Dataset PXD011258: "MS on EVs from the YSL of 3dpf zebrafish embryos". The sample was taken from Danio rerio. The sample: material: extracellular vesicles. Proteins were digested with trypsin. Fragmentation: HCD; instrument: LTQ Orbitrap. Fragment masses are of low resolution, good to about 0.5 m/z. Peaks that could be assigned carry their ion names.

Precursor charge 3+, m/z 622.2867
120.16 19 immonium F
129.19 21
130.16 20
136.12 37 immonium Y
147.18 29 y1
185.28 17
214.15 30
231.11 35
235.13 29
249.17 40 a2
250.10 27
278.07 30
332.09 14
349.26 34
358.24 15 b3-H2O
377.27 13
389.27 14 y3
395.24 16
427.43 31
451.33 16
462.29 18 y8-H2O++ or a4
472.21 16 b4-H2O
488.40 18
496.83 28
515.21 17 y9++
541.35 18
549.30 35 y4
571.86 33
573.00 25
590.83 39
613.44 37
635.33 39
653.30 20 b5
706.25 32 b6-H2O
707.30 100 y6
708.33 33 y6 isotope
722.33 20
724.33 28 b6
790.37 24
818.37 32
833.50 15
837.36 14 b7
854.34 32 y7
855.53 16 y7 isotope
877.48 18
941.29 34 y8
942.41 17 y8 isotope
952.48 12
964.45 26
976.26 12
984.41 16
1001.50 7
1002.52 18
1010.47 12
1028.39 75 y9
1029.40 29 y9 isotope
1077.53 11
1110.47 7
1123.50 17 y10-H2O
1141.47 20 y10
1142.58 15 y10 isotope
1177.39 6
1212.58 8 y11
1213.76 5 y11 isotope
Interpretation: EFVNYALSSM[Oxidation]SAC[Carbamidomethyl]IEK - 0.99
Modifications: oxidation on M10 and carbamidomethylation on C13
Elemental formula: C80H125N19O28S2
Explained intensity: 48%
Source protein: Apolipoprotein Bb, tandem duplicate 1 isoform X1 (apobb.1, A0A8M2B7H0)
Species: Danio rerio
Observed mass: 1863.838 Da